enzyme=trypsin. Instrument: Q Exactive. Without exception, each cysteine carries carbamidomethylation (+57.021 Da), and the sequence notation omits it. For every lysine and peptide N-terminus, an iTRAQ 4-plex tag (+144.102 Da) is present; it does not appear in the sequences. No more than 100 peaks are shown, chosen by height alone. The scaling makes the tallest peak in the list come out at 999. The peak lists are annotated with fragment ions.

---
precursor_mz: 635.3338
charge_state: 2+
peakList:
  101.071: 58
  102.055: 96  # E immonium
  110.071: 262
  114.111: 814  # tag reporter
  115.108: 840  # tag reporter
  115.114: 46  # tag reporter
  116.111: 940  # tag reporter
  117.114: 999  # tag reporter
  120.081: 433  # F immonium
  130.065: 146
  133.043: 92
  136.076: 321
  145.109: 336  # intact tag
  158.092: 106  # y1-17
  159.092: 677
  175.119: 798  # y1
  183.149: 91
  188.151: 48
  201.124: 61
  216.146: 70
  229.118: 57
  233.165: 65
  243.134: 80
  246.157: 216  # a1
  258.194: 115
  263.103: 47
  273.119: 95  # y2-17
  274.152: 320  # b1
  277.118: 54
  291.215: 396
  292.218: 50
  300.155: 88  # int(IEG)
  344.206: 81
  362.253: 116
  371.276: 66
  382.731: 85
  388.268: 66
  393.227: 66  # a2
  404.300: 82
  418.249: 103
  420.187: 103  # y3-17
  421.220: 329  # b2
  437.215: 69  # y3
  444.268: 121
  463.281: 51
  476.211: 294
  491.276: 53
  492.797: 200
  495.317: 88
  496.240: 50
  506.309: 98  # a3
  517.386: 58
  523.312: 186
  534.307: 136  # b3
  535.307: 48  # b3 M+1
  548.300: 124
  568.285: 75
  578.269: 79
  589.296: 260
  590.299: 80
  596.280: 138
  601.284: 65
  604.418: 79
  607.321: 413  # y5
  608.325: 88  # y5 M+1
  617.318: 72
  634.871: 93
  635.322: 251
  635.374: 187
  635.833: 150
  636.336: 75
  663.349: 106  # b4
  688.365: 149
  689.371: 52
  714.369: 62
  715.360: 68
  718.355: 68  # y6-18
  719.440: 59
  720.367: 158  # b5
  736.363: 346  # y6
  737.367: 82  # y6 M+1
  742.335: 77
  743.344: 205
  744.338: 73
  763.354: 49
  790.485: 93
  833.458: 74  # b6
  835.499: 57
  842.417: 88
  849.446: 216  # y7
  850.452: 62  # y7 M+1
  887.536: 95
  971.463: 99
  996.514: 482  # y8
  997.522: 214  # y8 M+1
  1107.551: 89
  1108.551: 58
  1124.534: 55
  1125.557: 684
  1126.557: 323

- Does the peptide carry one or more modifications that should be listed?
  No.

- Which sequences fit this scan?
  EFIEGLFDR
Estimated probability: 0.99

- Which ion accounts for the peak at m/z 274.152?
  The signal at m/z 274.152 is annotated b1: the first residue (E), charge 1+.

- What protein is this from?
  Dynein axonemal heavy chain 7 (Dnah7b, L7N1Y0), residues 1824 to 1832; the same sequence is also encoded elsewhere (other genes: 2).

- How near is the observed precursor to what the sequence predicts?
  The theoretical m/z is 635.3334, which gives an error of +0.6 ppm.

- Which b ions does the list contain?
  b1, b2, b3, b4, b5 and b6.